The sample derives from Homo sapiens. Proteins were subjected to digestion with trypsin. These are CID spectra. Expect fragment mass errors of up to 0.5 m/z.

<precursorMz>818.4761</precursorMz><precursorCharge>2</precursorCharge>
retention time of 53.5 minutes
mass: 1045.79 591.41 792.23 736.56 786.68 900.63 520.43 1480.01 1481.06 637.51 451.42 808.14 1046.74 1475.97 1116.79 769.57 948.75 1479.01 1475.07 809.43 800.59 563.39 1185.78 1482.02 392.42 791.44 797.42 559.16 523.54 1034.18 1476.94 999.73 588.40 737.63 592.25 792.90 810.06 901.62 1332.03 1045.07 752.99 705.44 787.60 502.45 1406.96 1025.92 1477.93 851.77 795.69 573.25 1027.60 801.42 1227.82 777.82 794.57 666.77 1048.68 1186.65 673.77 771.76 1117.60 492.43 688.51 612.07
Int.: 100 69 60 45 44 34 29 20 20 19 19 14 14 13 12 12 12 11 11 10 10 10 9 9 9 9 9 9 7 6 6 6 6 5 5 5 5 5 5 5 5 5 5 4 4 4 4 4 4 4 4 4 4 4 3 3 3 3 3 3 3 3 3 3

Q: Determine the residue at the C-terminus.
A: Lysine, written K.

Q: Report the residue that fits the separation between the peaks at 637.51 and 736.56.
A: The separation is 99.05, consistent with valine (V) at residue mass 99.07.

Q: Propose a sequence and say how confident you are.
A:
1. [TMTpro]-SQAPPDVWK[TMTpro]: confident, 99%

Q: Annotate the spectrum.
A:
- b1, 392.42
- y1, 451.42
- a2, 492.43
- b2-H2O, 502.45
- b2, 520.43
- y6++, 523.54
- y7++, 559.16
- a3, 563.39
- b3, 591.41
- b3 13C, 592.25
- y2, 637.51
- b4, 688.51
- y3, 736.56
- y3 13C, 737.63
- precursor-H2O++, 809.43
- y4, 851.77
- b6, 900.63
- b6 13C, 901.62
- y5, 948.75
- b7, 999.73
- y6, 1045.79
- y6 13C, 1046.74
- y7, 1116.79
- y7 13C, 1117.60
- b8, 1185.78
- b8 13C, 1186.65
- y8-NH3, 1227.82

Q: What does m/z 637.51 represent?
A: m/z 637.51 corresponds to y2, i.e. the last 2 residues (WK), charge 1+.